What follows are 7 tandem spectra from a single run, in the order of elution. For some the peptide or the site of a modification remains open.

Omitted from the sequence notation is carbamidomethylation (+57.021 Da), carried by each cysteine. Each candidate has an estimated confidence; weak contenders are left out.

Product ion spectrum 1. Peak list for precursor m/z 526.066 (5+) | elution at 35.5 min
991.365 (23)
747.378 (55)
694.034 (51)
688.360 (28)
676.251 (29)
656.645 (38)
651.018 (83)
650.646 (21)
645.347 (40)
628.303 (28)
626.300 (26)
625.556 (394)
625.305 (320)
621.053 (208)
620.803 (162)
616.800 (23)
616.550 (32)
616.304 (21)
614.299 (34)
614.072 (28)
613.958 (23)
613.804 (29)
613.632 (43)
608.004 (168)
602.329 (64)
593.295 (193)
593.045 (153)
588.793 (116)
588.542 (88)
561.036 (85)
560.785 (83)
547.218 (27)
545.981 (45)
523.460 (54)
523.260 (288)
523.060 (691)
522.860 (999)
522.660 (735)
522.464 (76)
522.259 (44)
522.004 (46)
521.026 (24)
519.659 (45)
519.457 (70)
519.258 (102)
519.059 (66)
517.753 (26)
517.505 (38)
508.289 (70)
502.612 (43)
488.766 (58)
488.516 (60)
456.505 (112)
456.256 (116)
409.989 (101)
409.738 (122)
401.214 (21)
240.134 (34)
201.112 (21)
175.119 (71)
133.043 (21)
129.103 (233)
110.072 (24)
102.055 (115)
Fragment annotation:
102.055 imm. E
110.072 imm. H
133.043 imm. C(cam)
175.119 y1
201.112 y3++
240.134 b2-H2O
401.214 y3
508.289 y12+++
522.464 parent-H2O^5
522.660 parent-NH3^5
522.860 parent-NH3^5 isotope
523.060 parent-NH3^5 2nd isotope
523.260 parent-NH3^5 3rd isotope
545.981 y13+++
547.218 b4
608.004 y15+++
651.018 y16+++
694.034 y17+++
747.378 y18+++
991.365 b8
Suggested sequence: KEECEEGEIPRPRPRPQHPER - 0.70 / another sequence or form - 0.30

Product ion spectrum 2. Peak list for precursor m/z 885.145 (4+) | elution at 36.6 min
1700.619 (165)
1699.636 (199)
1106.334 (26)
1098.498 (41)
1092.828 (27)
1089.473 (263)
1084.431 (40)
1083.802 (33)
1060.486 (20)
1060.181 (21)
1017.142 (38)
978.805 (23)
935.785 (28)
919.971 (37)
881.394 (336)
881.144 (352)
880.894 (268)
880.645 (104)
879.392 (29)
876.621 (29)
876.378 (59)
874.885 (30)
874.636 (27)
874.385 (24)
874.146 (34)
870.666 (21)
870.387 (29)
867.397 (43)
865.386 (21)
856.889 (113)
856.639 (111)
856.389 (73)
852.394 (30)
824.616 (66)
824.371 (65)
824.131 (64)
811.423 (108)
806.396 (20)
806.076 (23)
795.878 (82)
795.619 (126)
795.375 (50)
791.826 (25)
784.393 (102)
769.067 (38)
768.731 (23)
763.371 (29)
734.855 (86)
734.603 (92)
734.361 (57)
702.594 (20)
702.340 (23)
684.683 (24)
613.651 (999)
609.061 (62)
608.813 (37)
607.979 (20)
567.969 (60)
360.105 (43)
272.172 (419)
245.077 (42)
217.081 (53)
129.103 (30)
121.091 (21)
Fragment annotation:
217.081 a2
245.077 b2
272.172 y2
360.105 b3
567.969 y14+++
613.651 y15+++
768.731 y19+++
769.067 y19+++ isotope
795.375 y26++++
795.619 y26++++ isotope
811.423 y20+++
824.131 y27++++
856.389 y28++++
856.639 y28++++ isotope
856.889 y28++++ 2nd isotope
880.645 parent-H2O++++
880.894 parent-NH3++++
881.144 parent-NH3++++ isotope
881.394 parent-NH3++++ 2nd isotope
919.971 y15++
935.785 y23+++
978.805 y24+++
1017.142 y25+++
1089.473 b27+++
1098.498 y27+++
1106.334 b9
1699.636 b14
Suggested sequence: DEDEDEEEDQPRPDHPPQRPSRPEQQEPR - 0.90
Chemical formula: C143H217N47O59
Calculated monoisotopic mass: 3536.5425 Da
Share of listed intensity explained: 72%
Termini: one end was not made by the enzyme

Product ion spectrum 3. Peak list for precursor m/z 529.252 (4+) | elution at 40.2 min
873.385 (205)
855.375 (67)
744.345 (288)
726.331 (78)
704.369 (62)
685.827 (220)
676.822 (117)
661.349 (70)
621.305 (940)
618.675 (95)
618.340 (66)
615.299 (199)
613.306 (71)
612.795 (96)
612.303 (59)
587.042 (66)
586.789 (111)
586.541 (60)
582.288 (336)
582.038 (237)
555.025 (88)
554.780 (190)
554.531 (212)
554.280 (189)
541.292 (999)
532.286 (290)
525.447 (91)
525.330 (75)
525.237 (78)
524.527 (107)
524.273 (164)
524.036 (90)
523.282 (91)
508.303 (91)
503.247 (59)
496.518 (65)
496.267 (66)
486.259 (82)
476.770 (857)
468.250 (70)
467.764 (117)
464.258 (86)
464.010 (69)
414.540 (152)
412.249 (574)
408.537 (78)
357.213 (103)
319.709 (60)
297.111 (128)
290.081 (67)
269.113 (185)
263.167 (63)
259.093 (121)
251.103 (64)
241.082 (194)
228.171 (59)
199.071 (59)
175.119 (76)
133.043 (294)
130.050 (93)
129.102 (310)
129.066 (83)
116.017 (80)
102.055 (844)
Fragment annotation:
102.055 imm. E
468.250 b4-H2O
486.259 b4
615.299 b5
726.331 b6-H2O
744.345 b6
855.375 b7-H2O
873.385 b7
Suggested sequence: VEEKEEETGVADLLYDQF - 0.60 / another sequence or form - 0.40

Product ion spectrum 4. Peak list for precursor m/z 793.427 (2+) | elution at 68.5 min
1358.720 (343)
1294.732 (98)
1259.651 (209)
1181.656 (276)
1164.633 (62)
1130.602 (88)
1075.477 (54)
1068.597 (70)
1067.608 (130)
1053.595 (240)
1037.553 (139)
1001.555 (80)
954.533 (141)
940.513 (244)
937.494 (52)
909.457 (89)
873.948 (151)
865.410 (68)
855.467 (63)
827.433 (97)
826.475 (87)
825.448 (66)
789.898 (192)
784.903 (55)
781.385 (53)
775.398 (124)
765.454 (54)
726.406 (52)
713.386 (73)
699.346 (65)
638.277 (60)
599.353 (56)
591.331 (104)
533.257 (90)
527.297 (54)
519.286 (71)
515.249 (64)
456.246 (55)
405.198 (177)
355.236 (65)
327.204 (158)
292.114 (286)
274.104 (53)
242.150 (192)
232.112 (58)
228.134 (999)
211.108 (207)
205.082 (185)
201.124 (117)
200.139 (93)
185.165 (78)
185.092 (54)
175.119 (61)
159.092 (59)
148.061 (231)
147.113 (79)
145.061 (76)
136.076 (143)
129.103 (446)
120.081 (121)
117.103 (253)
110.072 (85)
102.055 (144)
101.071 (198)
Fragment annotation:
101.071 imm. Q
102.055 imm. E
145.061 int. SG
148.061 y1
200.139 a2
201.124 int. IS
205.082 y2
211.108 b2-NH3
228.134 b2
242.150 int. LQ
274.104 y3-H2O
292.114 y3
327.204 b3
355.236 int. ILQ
405.198 y4
456.246 b4
515.249 y5-H2O
527.297 b9++
533.257 y5
591.331 b10++
827.433 b7
940.513 b8
1001.555 y9
1053.595 b9
1130.602 y10
1164.633 b10-NH3
1181.656 b10
1259.651 y11
1294.732 b11
1358.720 y12
Suggested sequence: VQVEENKILQISGE - 0.99
Chemical formula: C68H116N18O25
Calculated monoisotopic mass: 1584.8359 Da
Share of listed intensity explained: 61%
Termini: one end was not made by the enzyme

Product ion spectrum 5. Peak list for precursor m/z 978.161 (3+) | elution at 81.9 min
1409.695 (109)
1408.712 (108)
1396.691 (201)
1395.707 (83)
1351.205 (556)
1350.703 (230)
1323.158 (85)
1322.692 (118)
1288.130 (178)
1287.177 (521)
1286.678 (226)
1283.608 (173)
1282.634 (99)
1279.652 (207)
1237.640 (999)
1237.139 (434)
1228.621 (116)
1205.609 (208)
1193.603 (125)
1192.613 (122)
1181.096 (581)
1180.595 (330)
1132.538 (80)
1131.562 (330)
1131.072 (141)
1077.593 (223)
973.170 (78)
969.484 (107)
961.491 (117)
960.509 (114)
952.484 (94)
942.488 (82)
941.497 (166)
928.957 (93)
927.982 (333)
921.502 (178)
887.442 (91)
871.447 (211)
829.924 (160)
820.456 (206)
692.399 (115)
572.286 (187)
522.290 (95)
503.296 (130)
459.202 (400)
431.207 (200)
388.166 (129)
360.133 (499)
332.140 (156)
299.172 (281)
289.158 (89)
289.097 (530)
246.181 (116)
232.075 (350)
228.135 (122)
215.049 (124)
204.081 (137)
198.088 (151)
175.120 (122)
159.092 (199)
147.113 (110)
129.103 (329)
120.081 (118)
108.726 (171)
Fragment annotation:
120.081 imm. F
129.103 y1-H2O
147.113 y1
204.081 a2
228.135 int. GAV
232.075 b2
246.181 y2
289.097 b3
299.172 int. GAGL
332.140 a4
360.133 b4
388.166 int. CGAV
431.207 a5
459.202 b5
522.290 y4
572.286 b6
692.399 y6
820.456 y8
921.502 y9
941.497 b9
960.509 y10-H2O
961.491 y10-NH3
1077.593 y11
1131.072 y21++
1180.595 y22++
1181.096 y22++ isotope
1192.613 y12
1228.621 y23-NH3++
1237.139 y23++
1237.640 y23++ isotope
1279.652 y13
1282.634 b12
1286.678 y24++
1287.177 y24++ isotope
1350.703 y26++
1351.205 y26++ isotope
1395.707 b13
1408.712 y14
Suggested sequence: ACGAVIVNRPDELQESDVGTGAGLFEVK picked at isotope +1 - 0.85 / another sequence or form - 0.15
Chemical formula: C125H203N35O44S
Calculated monoisotopic mass: 2930.4444 Da
Share of listed intensity explained: 71%

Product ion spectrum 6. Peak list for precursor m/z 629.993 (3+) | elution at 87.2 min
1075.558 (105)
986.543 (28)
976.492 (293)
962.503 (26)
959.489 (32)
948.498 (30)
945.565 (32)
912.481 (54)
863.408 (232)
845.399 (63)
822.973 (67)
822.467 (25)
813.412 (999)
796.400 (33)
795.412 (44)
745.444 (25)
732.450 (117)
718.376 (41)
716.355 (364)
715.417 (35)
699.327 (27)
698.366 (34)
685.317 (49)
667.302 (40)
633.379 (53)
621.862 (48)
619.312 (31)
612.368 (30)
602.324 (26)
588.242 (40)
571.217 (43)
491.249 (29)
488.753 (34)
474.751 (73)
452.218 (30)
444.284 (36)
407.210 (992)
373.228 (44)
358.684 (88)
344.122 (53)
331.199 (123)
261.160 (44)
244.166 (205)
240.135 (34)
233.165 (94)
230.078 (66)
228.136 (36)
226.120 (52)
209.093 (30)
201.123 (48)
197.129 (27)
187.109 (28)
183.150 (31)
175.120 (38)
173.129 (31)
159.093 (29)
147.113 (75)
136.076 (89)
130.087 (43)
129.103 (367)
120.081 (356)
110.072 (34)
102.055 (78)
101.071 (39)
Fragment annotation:
101.071 imm. Q
102.055 imm. E
120.081 imm. F
129.103 y1-H2O
130.087 y1-NH3
147.113 y1
197.129 int. VP
226.120 int. PQ
230.078 b2
233.165 int. FL-CO
261.160 int. FL
344.122 b3
358.684 y6++
407.210 y7++
452.218 int. PPQE
488.753 b8++
491.249 y4
571.217 b5-NH3
588.242 b5
619.312 y5
633.379 int. PFKFL
667.302 int. PPQESQ
699.327 y6-NH3
716.355 y6
732.450 int. PFKFLV
813.412 y7
845.399 b7-H2O
863.408 b7
912.481 y8
948.498 a8
976.492 b8
1075.558 b9
Suggested sequence: NN(deam)NPFKFLVPPQESQK - 0.50 / N(deam)NNPFKFLVPPQESQK - 0.45
The peaks do not settle the modification site.

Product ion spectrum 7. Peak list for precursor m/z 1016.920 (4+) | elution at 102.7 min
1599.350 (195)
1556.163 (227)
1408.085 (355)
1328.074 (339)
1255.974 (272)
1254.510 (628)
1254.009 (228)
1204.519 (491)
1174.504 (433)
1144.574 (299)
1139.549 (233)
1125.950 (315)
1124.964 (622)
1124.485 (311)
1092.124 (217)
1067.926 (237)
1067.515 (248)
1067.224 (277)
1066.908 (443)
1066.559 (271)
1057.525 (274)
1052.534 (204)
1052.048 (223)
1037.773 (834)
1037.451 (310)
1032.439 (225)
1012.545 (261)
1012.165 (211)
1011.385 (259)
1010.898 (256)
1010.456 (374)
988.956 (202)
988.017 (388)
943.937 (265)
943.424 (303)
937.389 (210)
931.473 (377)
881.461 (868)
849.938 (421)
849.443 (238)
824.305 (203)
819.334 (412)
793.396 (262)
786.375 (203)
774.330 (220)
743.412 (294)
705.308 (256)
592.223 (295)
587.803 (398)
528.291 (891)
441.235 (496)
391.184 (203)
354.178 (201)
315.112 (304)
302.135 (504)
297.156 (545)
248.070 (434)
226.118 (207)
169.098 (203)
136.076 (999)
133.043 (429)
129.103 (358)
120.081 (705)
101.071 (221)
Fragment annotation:
101.071 imm. Q
120.081 imm. F
133.043 imm. C(cam)
136.076 imm. Y
248.070 b2
391.184 y3
592.223 b5
705.308 b6
774.330 b7-H2O
819.334 y7
937.389 b8-H2O
1204.519 y10
1254.009 y20++
1254.510 y20++ isotope
Suggested sequence: SCICALSYPAQCFCVDITDFCYEPCKPSEDDKE - 0.60 / another sequence or form - 0.40

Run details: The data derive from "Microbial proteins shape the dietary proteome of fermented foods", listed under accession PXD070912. Sample conditions: material: tempeh; extract: SDS lysate, S-Trap tryptic peptides. Digestion enzyme: trypsin. The measurements used Orbitrap Exploris 480 as the mass spectrometer and HCD for fragmentation.